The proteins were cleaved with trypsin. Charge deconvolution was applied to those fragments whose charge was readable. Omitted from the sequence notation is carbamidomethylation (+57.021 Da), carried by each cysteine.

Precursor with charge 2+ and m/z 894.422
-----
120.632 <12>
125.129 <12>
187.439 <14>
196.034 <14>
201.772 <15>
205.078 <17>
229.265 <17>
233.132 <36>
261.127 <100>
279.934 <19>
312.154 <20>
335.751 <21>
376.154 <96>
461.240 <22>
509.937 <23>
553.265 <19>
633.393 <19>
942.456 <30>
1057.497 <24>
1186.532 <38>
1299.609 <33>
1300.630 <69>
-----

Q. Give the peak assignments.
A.
  553.265 y5
  942.456 y8 +FLE
  1057.497 y9 +D
  1186.532 y10 +E
  1299.609 y11 +L
  261.127 b2 +M[Oxidation]L
  376.154 b3 +D
  312.154 b3-CH4SO
  233.132 a2

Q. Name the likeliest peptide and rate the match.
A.
#1 M[Oxidation]LDILEDFLEGEGYK (99%)

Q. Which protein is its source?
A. Chromodomain-helicase-DNA-binding protein Mi-2 homolog isoform X1 (LOC118266664, A0A2H1WZF7, Spodoptera frugiperda), residues 1078 to 1092; it is shared, with other genes numbering 1.

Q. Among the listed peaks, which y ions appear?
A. y5, y8, y9, y10 and y11.

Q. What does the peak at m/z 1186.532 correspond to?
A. The peak at m/z 1186.532 is y10: the last 10 residues (EDFLEGEGYK), charge 1+.